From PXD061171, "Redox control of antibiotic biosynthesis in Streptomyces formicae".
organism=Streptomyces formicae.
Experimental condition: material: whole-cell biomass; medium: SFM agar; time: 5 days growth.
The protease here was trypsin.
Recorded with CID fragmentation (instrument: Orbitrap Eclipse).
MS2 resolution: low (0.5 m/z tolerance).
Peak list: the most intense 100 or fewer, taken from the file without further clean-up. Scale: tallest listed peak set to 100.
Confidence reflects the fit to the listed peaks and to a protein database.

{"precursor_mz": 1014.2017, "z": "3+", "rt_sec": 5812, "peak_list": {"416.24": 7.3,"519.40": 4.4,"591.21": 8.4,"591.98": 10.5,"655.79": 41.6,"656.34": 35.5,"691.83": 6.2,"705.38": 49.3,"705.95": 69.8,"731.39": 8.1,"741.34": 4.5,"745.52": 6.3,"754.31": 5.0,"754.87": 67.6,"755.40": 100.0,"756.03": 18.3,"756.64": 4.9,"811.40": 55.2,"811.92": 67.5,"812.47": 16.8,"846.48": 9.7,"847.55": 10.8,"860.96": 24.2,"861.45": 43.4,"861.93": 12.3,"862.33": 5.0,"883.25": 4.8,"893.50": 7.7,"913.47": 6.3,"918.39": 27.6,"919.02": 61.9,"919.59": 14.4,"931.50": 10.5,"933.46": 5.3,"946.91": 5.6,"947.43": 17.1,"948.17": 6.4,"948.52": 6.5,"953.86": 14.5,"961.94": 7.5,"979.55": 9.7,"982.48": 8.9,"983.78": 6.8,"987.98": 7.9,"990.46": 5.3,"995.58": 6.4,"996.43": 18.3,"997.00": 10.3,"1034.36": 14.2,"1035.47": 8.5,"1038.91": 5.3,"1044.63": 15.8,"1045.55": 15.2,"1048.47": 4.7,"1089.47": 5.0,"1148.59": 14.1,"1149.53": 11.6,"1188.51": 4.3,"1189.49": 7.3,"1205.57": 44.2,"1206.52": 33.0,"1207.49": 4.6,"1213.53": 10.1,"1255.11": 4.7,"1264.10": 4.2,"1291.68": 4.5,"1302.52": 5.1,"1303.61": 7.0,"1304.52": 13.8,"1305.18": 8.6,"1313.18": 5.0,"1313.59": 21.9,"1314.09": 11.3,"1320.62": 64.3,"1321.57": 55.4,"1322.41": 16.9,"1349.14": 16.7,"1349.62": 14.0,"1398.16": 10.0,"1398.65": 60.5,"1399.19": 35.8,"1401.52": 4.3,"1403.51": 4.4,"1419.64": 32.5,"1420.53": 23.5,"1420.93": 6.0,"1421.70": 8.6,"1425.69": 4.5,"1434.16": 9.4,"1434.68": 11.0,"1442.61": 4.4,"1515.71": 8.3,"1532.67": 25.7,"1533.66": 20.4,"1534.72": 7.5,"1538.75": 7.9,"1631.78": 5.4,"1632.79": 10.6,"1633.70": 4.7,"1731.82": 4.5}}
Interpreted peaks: {"416.24": "y4", "731.39": "y7", "846.48": "y8", "947.43": "y9", "1034.36": "y10", "1205.57": "y12", "1320.62": "y13", "1419.64": "y14", "1532.67": "y15", "1631.78": "y16", "519.40": "b2", "745.52": "b4", "931.50": "b5", "1044.63": "b6", "591.21": "b7^2", "655.79": "b8^2", "705.38": "b9^2", "755.40": "b10^2", "811.92": "b11^2", "861.45": "b12^2", "918.39": "b13^2", "1313.59": "b21^2", "1349.14": "b22^2", "1398.65": "b23^2", "1434.16": "b24^2", "1188.51": "y12-17", "1515.71": "y15-17", "913.47": "b5-18", "1148.59": "y11 or y21^2", "1213.53": "y22^2 or b19^2", "1035.47": "y10 iso1", "1206.52": "y12 iso1", "1321.57": "y13 iso1", "1420.53": "y14 iso1", "1533.66": "y15 iso1"}
Candidate peptides:
1) (+304.21)-TLPEWIHEVVLVDGNSTDDTVAVAR, secure
Matched intensity: 52%
Bonds covered: 19 of 24
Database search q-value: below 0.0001
Source protein: Glycosyltransferase (KY5_1597, A0A291Q548)
Residues: 55-79
Observed mass: 3039.583 Da